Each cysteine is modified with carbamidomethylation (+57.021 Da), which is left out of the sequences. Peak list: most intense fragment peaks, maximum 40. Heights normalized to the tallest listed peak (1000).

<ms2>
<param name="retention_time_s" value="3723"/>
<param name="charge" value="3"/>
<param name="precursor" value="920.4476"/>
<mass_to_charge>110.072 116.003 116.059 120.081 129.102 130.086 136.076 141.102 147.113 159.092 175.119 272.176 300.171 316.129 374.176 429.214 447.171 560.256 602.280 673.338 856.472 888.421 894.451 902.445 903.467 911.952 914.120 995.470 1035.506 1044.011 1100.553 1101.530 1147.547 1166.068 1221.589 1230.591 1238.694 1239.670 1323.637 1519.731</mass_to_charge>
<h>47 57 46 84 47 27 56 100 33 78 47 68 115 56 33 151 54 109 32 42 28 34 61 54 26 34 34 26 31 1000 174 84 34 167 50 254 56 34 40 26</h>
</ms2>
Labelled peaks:
- y(1) +R, 175.12
- y(15)(2+), 894.45
- y(17)(2+) +SD, 995.47
- y(18)(2+) +P, 1044.01
- y(19)(2+) +L, 1100.55
- y(20)(2+) +M, 1166.07
- y(21)(2+) +E, 1230.59
- y(22)(2+) +W, 1323.64
- b(2) +IW, 300.17
- b(3) +E, 429.21
- b(4) +M, 560.26
- b(5) +L, 673.34
- y(18)-17(2+), 1035.51
- y(21)-18(2+), 1221.59
- a(2), 272.18
- internal WE, 316.13
- internal EML, 374.18
- internal WEM, 447.17
- F immonium, 120.08
- W immonium, 159.09
Likeliest peptide: IWEMLPSDATRPLEEEEFSPQVR - probable, 90%
Chemical formula: C122H187N31O40S
Theoretical neutral mass: 2758.3272 Da
Precursor mass error: -2.3 ppm
Backbone bonds with an ion: 8 of 22
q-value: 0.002
Observed mass: 2758.321 Da
Order not shown by the fragments: S7-D8, A9-V22

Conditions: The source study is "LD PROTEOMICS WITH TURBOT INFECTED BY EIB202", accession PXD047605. Biological source: Scophthalmus maximus. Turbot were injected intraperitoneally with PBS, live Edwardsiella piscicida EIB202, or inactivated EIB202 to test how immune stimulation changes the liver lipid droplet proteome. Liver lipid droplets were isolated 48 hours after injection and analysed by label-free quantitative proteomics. Conditions of this sample: material: liver lipid droplets; time: 48 hours post-injection; treatment: PBS injection (control). The digest was prepared with trypsin. Instrument used: Q Exactive HF. Fragmentation used: HCD.